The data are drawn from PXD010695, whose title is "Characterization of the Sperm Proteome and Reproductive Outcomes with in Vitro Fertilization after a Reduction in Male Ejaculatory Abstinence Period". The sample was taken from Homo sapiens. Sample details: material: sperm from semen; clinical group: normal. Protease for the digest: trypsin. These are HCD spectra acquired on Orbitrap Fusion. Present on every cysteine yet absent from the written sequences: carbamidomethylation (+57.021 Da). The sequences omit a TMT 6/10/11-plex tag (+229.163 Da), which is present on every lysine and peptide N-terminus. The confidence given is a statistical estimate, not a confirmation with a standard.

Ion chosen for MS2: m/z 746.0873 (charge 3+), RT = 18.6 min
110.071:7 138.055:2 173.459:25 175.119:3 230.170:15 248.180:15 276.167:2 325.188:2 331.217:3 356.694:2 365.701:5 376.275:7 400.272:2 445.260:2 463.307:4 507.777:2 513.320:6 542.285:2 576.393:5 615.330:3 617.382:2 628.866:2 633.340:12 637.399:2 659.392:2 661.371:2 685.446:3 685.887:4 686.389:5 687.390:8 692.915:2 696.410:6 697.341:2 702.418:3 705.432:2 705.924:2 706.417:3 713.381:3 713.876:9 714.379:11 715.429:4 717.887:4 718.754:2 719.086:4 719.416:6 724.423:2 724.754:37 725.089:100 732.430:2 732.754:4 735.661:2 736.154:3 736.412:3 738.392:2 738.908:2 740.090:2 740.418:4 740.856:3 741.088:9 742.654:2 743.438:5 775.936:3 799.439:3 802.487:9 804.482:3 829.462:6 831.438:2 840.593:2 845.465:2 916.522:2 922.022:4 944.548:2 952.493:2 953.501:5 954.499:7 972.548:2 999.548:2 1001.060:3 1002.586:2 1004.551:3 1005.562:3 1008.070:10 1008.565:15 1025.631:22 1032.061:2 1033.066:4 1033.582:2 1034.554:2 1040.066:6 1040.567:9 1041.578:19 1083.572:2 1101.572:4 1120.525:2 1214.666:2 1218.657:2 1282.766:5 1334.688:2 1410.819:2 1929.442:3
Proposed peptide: TLQDM[Oxidation]EKNPELSK
Est. probability: 90%
Modified residues: oxidation on M5
Calculated monoisotopic mass: 2235.2389 Da
Error: +0.5 ppm
Explained intensity: 19%
Protein: Transport and Golgi organization protein 1 homolog (MIA3, Q5JRA6)
Position in protein: 161-173
Organism: Homo sapiens
Order not fixed by the main ion series: L2-D4, M5-E6
Annotation: 724.754: prec-CH4SO(3+), 230.170: cleaved tag, 802.487: y5, 687.390: b4, 376.275: y1, 576.393: y3, 740.418: prec-NH3(3+), 463.307: y2, 717.887: b8(2+), 331.217: b1, 916.522: y6, 659.392: a4, 637.399: y7(2+), 705.432: y4, 740.090: prec-H2O(3+), 692.915: y8-H2O(2+)